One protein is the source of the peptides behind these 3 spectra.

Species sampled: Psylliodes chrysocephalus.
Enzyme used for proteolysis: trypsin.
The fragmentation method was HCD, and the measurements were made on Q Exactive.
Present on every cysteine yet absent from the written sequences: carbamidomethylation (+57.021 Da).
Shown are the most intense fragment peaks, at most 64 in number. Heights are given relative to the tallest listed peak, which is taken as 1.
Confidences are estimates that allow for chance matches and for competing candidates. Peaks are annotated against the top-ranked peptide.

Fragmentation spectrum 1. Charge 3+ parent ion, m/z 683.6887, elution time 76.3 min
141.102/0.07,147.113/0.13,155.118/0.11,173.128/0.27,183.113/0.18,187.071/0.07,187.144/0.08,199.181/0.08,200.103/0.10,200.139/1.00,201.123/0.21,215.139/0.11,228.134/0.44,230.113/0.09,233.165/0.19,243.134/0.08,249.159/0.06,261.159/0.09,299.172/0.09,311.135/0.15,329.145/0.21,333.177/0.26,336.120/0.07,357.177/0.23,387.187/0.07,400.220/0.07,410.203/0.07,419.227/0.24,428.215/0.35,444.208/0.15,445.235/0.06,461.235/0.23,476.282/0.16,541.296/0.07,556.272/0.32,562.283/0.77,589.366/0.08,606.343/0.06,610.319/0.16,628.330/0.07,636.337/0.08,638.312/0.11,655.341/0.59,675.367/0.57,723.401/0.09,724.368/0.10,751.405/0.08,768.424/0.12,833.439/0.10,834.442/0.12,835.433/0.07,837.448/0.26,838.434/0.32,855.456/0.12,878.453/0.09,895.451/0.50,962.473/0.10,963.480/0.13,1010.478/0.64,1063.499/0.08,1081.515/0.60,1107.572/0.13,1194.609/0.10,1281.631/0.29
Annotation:
mz,ion
147.113,y1
333.177,y3
461.235,y4
562.283,y5
675.367,y6
838.434,y7
895.451,y8
1010.478,y9
1081.515,y10
1194.609,y11
1281.631,y12
228.134,b2
357.177,b3
428.215,b4
556.272,b5
655.341,b6
768.424,b7
855.456,b8
444.208,y4-17
1063.499,y10-18
410.203,b4-18
638.312,b6-17
751.405,b7-17
837.448,b8-18
200.139,a2
400.220,a4
173.128,internal IS-28
183.113,internal IS-18
187.071,internal AD
187.144,internal IT-28
200.103,internal AQ
201.123,internal IS
215.139,internal IT
230.113,internal TQ
243.134,internal IE
299.172,internal AQV
311.135,internal EAQ-18
329.145,internal EAQ
336.120,internal DGY
387.187,internal SIAD
First choice: NIEAQVISIADGYITQGEK - near certain, 99%

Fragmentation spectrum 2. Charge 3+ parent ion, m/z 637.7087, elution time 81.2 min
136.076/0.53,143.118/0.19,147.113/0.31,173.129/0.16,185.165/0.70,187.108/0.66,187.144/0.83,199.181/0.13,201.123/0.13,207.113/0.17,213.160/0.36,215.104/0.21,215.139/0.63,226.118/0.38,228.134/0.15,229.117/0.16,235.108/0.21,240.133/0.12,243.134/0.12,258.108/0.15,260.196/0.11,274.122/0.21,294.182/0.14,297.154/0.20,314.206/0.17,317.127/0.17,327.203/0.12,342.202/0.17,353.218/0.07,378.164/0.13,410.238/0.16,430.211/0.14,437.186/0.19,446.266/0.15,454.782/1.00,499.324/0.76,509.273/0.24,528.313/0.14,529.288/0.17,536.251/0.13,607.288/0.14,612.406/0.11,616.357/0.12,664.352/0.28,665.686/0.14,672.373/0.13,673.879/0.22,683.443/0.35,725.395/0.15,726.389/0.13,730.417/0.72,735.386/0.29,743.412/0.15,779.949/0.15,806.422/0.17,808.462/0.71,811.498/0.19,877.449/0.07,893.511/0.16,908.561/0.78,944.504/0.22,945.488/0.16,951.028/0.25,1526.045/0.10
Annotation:
mz,ion
147.113,y1
260.196,y2
499.324,y5
612.406,y6
683.443,y7
811.498,y8
908.561,y9
454.782,y9(2+)
528.313,y10(2+)
215.139,b2
314.206,b3
672.373,b6
743.412,b7
446.266,y9-17(2+)
725.395,b7-18
726.389,b7-17
187.144,a2
240.133,internal PAA
297.154,internal PQA
317.127,internal NMA
327.203,internal VIN
353.218,internal AIPA
410.238,internal PQAI
430.211,internal INMA
First choice: TIVINMALFPQAIPAALK - near certain, 99%

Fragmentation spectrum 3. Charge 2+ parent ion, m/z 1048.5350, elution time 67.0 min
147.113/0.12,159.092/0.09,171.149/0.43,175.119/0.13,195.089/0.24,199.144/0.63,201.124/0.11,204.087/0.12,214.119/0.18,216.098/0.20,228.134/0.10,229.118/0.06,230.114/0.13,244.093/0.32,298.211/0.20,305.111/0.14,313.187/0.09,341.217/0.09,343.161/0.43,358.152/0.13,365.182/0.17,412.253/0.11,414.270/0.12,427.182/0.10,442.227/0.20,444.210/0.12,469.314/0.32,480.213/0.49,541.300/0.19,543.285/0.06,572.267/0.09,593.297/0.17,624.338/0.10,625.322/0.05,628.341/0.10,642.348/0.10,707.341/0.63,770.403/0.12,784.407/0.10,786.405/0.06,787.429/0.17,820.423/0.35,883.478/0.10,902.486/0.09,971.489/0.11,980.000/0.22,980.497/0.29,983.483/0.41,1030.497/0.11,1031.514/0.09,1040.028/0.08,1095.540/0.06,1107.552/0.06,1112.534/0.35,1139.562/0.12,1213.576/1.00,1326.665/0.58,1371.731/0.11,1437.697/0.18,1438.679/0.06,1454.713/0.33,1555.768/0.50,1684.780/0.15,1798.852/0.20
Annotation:
mz,ion
147.113,y1
365.182,y3
480.213,y4
593.297,y5
707.341,y6
820.423,y7
983.483,y8
1112.534,y9
1213.576,y10
1326.665,y11
1454.713,y12
1555.768,y13
1684.780,y14
1798.852,y15
199.144,b2
298.211,b3
412.253,b4
541.300,b5
642.348,b6
770.403,b7
883.478,b8
1437.697,y12-17
624.338,b6-18
625.322,b6-17
1371.731,b12-18
171.149,a2
1040.028,prec-17(2+)
201.124,internal ID-28
214.119,internal VN
216.098,internal NE-28
228.134,internal IN
229.118,internal ID
230.114,internal TQ
244.093,internal NE
313.187,internal VVN
341.217,internal INI
343.161,internal VNE
442.227,internal VVNE
444.210,internal VNET
First choice: VVVNETQLTEYINIDSMK - near certain, 99%

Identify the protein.
Ribosome-recycling factor, mitochondrial (PSYICH_LOCUS2944, A0A9P0G7U2).

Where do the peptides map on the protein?
VVVNETQLTEYINIDSMK (73-90), TIVINMALFPQAIPAALK (144-161), NIEAQVISIADGYITQGEK (233-251).

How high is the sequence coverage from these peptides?
The covered part amounts to 55 of 264 residues (21%).